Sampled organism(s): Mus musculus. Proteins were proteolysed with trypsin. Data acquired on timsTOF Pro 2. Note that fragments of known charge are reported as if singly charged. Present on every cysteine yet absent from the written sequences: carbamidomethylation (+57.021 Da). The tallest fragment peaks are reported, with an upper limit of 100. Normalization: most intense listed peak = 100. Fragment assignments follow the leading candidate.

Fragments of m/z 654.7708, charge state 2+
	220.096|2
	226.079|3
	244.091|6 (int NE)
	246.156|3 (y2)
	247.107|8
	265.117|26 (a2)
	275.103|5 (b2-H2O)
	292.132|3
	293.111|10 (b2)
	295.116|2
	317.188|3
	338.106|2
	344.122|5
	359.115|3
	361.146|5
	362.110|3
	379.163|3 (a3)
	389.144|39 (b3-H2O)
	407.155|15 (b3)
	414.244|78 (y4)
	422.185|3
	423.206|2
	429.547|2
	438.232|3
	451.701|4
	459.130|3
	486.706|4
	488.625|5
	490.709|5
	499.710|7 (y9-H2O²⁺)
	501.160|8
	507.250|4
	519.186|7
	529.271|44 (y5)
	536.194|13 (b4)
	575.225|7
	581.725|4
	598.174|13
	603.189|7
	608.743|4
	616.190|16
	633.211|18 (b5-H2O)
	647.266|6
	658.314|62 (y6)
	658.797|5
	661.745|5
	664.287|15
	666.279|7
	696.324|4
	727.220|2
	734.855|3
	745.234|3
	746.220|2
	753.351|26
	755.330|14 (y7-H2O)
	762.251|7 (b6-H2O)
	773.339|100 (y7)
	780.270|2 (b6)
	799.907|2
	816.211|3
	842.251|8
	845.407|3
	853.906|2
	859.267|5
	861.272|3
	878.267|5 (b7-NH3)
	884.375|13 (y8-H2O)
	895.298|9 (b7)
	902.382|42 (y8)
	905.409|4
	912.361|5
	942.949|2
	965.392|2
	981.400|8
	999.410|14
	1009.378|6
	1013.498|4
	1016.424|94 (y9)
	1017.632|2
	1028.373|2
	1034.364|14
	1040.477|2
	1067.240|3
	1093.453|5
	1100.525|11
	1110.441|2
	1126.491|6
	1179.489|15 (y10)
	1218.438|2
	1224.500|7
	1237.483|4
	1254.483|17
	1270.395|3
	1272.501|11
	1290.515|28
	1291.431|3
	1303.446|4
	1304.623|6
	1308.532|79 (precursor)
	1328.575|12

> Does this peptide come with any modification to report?
Nope.

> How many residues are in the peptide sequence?
A total of 11 residues.

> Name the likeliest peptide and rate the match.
{"EYNEDEDPAAR": 0.99}